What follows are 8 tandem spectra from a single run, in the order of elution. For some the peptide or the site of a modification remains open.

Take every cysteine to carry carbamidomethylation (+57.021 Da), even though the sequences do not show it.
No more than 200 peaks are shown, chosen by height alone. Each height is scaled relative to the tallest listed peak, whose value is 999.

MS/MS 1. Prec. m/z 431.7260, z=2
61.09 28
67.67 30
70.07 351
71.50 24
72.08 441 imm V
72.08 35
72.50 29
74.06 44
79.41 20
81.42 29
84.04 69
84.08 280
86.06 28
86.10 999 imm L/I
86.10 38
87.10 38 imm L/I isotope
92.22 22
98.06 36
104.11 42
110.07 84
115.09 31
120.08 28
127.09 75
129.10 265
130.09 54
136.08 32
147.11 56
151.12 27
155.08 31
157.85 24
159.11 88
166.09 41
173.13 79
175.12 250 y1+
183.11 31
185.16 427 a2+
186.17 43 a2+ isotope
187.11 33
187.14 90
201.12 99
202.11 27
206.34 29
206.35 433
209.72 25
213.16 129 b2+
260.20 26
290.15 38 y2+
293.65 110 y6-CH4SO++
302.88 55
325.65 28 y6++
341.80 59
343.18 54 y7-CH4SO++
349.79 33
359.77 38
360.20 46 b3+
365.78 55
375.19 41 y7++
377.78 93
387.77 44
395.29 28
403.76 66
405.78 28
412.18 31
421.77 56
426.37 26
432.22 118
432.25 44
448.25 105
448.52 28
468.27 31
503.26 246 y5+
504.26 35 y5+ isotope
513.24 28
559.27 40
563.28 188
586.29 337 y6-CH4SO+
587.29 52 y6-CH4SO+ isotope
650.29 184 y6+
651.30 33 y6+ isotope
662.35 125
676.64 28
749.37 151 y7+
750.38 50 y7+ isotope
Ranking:
1. LVM[Oxidation]AAAN[Deamidated]R, 95%
Precursor error: -0.5 ppm | Bonds covered: 5 of 7

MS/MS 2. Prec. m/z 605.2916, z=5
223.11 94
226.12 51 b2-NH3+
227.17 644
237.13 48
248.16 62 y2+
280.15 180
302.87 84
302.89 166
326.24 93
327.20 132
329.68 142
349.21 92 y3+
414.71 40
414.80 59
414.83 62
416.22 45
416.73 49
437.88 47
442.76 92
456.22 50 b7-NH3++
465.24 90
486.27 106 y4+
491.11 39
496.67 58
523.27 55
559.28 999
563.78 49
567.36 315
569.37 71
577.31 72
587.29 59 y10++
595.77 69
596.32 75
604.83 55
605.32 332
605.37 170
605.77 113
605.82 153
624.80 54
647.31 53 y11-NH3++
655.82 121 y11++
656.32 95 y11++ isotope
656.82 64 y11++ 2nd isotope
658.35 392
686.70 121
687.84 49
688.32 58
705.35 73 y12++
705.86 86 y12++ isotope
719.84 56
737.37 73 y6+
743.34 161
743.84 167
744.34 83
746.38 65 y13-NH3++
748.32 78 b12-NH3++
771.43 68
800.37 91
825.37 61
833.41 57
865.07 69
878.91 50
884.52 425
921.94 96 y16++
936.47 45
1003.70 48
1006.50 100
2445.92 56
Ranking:
1. KNWVERN[Deamidated]SYSCSVVHEGLHNHHTTK selected as M+2, 45%
2. KN[Deamidated]WVERNSYSCSVVHEGLHNHHTTK selected as M+2, 25%
3. KNWVERNSYSCSVVHEGLHNHHTTK selected as M+3, 20%
Either deamidation, or the instrument picked a heavier isotope.

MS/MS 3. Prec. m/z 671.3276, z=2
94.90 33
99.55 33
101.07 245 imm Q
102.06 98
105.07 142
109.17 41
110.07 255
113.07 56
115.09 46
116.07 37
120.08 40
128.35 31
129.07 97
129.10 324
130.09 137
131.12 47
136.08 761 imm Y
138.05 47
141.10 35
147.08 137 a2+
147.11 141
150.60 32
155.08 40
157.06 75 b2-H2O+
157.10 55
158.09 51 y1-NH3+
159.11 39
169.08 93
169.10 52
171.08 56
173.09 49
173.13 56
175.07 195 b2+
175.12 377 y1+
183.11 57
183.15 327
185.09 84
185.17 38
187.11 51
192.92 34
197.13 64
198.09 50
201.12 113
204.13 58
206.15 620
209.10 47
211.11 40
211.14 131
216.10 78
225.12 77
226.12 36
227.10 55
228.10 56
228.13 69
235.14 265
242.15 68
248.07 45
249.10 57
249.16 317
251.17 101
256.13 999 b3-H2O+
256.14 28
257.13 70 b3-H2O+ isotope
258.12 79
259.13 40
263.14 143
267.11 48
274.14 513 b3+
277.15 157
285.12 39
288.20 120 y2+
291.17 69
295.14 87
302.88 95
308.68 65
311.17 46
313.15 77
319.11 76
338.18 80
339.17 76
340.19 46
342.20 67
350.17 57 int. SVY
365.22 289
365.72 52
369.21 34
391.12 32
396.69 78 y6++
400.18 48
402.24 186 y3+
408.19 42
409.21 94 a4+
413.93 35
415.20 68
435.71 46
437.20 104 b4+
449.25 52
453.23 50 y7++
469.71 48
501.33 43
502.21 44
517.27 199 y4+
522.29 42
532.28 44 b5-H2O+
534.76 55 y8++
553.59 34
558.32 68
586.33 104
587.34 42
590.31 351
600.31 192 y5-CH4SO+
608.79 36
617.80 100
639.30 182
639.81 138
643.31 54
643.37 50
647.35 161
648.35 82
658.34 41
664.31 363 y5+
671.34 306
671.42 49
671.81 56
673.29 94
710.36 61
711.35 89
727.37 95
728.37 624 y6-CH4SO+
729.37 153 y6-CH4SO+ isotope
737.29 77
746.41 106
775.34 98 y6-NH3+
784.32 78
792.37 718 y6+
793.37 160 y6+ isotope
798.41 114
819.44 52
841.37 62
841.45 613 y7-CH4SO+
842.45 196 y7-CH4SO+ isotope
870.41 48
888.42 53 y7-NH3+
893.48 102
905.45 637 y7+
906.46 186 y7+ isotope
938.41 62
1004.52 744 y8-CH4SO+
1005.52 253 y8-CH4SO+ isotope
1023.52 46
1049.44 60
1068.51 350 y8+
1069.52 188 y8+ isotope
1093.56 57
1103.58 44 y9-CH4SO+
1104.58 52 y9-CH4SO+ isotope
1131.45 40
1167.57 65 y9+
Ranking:
1. SSVYLQM[Oxidation]N[Deamidated]NLR, 98%
Precursor error: +0.9 ppm | Bonds covered: 9 of 10

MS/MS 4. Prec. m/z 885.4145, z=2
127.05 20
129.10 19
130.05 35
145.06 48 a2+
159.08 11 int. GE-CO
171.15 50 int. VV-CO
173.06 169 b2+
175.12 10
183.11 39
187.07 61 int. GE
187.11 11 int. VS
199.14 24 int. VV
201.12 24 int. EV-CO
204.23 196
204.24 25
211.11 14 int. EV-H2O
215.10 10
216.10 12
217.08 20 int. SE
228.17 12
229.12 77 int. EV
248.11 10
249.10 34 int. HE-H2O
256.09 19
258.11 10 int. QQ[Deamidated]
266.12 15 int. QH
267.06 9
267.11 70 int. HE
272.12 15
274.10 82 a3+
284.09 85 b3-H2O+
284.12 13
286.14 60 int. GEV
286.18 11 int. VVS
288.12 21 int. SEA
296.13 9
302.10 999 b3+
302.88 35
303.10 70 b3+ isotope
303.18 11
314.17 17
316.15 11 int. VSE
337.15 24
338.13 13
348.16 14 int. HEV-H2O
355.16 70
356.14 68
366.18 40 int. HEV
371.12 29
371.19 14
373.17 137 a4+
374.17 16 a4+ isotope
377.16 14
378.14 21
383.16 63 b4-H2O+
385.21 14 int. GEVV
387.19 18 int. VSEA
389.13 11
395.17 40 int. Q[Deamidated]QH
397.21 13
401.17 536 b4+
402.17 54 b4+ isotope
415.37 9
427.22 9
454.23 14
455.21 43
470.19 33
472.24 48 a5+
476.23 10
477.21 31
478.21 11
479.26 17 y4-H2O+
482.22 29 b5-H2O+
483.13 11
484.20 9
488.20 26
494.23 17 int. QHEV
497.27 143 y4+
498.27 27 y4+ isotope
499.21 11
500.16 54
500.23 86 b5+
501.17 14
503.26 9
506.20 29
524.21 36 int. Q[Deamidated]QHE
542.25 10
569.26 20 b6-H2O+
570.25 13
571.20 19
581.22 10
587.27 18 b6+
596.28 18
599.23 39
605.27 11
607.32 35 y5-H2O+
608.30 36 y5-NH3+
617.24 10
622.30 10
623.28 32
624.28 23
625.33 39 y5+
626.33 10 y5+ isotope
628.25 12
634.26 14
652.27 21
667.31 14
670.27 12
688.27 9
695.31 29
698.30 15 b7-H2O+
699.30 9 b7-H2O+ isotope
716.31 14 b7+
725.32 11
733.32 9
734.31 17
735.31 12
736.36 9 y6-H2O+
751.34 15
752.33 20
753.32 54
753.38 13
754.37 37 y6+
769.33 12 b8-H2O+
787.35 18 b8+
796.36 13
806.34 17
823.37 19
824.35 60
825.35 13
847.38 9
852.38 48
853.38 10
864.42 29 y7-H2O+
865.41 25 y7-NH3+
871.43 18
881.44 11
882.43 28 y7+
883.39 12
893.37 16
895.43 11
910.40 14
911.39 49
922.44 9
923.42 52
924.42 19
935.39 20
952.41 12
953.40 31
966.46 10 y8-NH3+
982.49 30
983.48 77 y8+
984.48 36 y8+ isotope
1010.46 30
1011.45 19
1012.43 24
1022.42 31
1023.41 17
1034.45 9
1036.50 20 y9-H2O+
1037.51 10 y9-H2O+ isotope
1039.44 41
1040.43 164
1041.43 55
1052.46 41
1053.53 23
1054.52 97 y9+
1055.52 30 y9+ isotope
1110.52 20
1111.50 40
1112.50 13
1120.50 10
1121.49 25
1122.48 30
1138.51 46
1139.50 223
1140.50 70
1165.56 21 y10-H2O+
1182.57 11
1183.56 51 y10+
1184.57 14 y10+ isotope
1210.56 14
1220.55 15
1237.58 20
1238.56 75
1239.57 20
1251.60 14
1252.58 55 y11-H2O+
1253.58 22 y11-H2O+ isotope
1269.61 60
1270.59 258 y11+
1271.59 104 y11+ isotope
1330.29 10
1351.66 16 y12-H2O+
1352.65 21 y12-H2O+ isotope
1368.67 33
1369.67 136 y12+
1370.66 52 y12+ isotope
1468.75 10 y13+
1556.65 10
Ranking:
1. DGEVVSEATQQ[Deamidated]QHEVL, 95%
Precursor error: +1.6 ppm | Bonds covered: 11 of 15

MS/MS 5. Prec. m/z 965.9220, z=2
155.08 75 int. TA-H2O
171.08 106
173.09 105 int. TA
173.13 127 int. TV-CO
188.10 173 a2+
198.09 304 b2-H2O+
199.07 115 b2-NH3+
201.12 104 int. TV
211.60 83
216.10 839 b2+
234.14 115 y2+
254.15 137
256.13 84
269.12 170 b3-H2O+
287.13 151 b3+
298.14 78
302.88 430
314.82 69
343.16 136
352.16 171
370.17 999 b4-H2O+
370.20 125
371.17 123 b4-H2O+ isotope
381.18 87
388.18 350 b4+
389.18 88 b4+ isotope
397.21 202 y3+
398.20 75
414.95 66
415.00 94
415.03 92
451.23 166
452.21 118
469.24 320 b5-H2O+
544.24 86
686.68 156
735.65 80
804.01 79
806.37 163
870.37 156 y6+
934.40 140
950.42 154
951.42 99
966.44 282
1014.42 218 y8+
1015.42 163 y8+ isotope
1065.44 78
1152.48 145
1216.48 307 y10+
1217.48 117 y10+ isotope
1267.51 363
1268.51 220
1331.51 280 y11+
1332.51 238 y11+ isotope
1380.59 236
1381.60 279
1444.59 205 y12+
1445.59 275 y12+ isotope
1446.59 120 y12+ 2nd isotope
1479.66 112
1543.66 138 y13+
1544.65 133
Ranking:
1. NTATVLDSDGSYFM[Dioxidation]YSK, 85%
Precursor error: -0.4 ppm | Bonds covered: 10 of 16

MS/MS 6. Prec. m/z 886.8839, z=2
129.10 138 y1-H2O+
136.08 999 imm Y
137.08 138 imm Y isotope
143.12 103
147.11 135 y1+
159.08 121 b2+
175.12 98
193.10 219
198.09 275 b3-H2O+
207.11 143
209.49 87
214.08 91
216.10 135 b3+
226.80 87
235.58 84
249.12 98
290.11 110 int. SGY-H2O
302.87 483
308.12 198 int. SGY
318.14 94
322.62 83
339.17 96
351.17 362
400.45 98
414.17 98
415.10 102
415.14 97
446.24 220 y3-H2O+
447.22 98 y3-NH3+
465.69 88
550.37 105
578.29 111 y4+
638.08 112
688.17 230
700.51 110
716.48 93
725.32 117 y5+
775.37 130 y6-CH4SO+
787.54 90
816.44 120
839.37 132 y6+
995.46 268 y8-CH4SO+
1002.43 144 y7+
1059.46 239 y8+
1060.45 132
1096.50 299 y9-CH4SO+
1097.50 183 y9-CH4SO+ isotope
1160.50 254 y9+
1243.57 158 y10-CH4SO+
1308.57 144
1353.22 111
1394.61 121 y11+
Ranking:
1. ASGYSFTGYNM[Oxidation]NW[Dioxidation]VK, 85%
Precursor error: +1.2 ppm | Bonds covered: 10 of 14

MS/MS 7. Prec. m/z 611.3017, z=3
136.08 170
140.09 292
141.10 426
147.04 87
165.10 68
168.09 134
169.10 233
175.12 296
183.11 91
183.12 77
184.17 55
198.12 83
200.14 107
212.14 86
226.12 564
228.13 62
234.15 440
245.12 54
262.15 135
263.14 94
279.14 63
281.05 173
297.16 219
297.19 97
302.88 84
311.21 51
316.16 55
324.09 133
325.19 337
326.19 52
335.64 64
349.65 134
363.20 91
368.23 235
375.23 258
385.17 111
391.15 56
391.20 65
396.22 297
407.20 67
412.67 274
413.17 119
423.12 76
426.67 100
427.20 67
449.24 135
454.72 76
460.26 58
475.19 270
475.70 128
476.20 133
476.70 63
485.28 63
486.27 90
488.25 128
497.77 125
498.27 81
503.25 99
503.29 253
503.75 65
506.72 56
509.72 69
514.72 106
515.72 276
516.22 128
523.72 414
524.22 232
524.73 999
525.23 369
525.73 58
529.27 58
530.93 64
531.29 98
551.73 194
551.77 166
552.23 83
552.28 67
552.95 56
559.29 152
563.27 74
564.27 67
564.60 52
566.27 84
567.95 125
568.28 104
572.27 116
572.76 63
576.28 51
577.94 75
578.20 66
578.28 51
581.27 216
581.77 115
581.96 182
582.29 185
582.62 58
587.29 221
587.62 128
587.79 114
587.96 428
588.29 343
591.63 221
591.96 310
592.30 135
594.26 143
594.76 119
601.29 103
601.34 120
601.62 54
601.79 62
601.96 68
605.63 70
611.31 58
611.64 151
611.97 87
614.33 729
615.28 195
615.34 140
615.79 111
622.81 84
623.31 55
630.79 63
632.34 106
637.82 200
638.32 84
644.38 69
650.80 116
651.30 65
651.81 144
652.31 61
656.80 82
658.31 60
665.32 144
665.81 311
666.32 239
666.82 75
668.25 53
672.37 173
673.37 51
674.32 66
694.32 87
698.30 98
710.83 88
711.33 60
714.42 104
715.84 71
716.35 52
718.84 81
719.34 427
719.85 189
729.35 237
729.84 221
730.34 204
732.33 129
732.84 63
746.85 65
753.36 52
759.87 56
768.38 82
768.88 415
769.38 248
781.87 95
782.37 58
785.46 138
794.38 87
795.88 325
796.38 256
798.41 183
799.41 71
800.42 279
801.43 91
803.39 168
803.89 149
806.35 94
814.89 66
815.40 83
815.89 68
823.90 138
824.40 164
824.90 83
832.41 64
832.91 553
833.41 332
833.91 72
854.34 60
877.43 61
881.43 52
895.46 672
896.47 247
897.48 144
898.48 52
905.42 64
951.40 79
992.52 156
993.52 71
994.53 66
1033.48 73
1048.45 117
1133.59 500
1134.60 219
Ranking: no peptide assigned

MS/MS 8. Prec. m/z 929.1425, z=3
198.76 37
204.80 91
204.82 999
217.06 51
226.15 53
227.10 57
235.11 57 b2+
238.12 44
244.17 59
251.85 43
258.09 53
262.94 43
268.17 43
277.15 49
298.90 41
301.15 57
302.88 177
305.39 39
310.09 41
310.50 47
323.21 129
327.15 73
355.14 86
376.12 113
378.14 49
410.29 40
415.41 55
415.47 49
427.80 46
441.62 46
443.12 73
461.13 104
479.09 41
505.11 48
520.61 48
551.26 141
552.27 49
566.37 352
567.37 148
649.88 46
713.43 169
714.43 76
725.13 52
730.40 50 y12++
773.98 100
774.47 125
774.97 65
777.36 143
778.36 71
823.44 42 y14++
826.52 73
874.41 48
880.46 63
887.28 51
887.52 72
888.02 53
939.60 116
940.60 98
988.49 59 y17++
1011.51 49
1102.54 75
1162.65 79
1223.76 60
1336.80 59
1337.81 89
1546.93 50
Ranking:
1. FSPTDFLAKMEGANIQPNRVTYQR selected as M+2, 60%

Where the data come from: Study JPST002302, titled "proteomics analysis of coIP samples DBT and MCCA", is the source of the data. The sample was taken from Mus musculus. Peptides were generated by digestion with trypsin. Precursors were fragmented using HCD; instrument: Q Exactive.